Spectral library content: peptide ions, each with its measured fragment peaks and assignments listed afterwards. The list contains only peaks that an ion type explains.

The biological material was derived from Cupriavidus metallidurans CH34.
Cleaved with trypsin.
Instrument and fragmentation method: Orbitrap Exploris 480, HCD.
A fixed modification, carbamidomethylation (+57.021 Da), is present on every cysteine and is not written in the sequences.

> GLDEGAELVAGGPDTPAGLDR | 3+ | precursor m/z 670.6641
169.096;16 [PA internal]
175.119;36 [y1+]
201.123;12 [LD-CO internal]
213.086;33 [PD internal]
229.118;16 [LD internal]
258.108;14 [EGA internal]
270.107;14 [GPD internal]
286.138;20 [b3+]
290.148;14 [y2+]
314.676;19 [y6++]
460.250;26 [y4+]
471.238;18 [y9++]
531.287;23 [y5+]
628.340;100 [y6+]
729.392;40 [y7+]
844.418;18 [y8+]
941.461;27 [y9+]
1055.509;45 [y11+]
1126.548;33 [y12+]
Confidence: 0.99

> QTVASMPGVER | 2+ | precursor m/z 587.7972
175.120;100 [y1+]
212.103;36 [b2-H2O+]
230.114;30 [b2+]
311.172;30 [b3-H2O+]
312.155;26 [b3-NH3+]
775.379;71 [y7+]
846.416;74 [y8+]
945.487;78 [y9+]
Confidence: 0.99

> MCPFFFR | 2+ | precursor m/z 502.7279
112.086;11 [R-NH3 immonium]
120.081;74 [F immonium]
158.092;11 [y1-NH3+]
175.119;74 [y1+]
264.085;12 [a2+]
292.078;17 [b2+]
357.194;8 [y5++]
469.257;17 [y3+]
616.330;18 [y4+]
713.378;100 [y5+]
Confidence: 0.90